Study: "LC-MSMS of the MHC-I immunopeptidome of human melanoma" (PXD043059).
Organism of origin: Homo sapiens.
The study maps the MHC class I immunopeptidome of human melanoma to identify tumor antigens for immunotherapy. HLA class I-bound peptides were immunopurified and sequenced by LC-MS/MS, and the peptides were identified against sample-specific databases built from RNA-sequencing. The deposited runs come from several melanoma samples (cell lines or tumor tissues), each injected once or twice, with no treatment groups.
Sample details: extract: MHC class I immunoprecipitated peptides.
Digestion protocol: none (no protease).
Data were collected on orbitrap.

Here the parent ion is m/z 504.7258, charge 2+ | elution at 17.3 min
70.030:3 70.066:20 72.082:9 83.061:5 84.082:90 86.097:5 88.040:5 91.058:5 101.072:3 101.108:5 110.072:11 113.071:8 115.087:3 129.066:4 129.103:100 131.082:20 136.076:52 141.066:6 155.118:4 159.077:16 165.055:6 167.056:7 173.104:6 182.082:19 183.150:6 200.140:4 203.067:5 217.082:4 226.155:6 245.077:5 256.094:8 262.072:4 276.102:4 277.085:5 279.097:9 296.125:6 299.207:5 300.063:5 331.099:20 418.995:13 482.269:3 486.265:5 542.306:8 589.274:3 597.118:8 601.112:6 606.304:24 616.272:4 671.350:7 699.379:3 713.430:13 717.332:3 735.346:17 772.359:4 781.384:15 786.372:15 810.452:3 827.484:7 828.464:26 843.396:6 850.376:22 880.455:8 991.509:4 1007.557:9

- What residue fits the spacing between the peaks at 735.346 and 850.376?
  Gap of 115.030 observed, consistent with residue mass 115.027 for aspartate (D).

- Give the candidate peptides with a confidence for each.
  ASDEGRVQM(ox)
Probability correct: 99%

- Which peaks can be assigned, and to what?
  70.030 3 unknown
70.066 20 unknown
72.082 9 V immonium
83.061 5 unknown
84.082 90 unknown
86.097 5 unknown
88.040 5 D immonium
91.058 5 unknown
101.072 3 Q immonium
101.108 5 unknown
110.072 11 unknown
113.071 8 unknown
115.087 3 unknown
129.066 4 unknown
129.103 100 unknown
131.082 20 a2
136.076 52 unknown
141.066 6 b2-H2O
155.118 4 unknown
159.077 16 b2
165.055 6 unknown
167.056 7 unknown
173.104 6 unknown
182.082 19 unknown
183.150 6 unknown
200.140 4 unknown
203.067 5 unknown
217.082 4 unknown
226.155 6 unknown
245.077 5 unknown
256.094 8 b3-H2O
262.072 4 unknown
276.102 4 y2-H2O
277.085 5 y2-NH3
279.097 9 unknown
296.125 6 unknown
299.207 5 unknown
300.063 5 unknown
331.099 20 unknown
418.995 13 unknown
482.269 3 unknown
486.265 5 unknown
542.306 8 y5-CH4SO
589.274 3 y5-NH3
597.118 8 unknown
601.112 6 unknown
606.304 24 y5
616.272 4 b6
671.350 7 y6-CH4SO
699.379 3 unknown
713.430 13 unknown
717.332 3 y6-H2O
735.346 17 y6
772.359 4 unknown
781.384 15 unknown
786.372 15 y7-CH4SO
810.452 3 unknown
827.484 7 unknown
828.464 26 unknown
843.396 6 b8
850.376 22 y7
880.455 8 unknown
991.509 4 unknown
1007.557 9 unknown
Probably mixed in: KVAKASGANY [z=2] - y1 = 182.082, y2 = 296.125, b3 = 299.207, b8 = 713.430, y8 = 781.384, y9 = 880.455